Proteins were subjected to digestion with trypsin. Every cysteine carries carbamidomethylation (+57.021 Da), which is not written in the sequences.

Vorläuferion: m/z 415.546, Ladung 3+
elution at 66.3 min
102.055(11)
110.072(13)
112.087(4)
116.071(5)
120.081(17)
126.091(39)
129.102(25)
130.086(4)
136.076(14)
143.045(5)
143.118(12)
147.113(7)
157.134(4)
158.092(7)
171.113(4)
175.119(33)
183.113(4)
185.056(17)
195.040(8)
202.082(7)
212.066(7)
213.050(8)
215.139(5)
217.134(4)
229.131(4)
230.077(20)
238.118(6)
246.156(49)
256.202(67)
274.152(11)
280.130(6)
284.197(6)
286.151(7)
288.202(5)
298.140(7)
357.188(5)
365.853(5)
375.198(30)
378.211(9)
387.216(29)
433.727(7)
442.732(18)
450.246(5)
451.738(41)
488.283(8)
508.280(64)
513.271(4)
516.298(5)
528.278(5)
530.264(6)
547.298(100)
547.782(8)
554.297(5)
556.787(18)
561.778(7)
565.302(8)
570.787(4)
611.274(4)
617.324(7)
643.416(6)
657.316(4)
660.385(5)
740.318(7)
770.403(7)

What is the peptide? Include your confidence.
- DNLERELEAR	secure, 99%

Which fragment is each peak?
102.06: Imm-E | 112.09: Imm-R-NH3 | 158.09: y1-NH3 | 175.12: y1 | 202.08: a2 | 212.07: b2-H2O | 213.05: b2-NH3 | 229.13: y2-NH3 | 230.08: b2 | 246.16: y2 | 286.15: int. ER | 357.19: y3-H2O | 375.20: y3 | 378.21: y6-H2O 2+ | 387.22: y6 2+ | 442.73: y7-H2O 2+ | 451.74: y7 2+ | 488.28: y4 | 508.28: y8 2+ | 528.28: int. LERE | 556.79: y9-NH3 2+ | 565.30: y9 2+ | 611.27: b5-NH3 | 617.32: y5 | 740.32: b6-NH3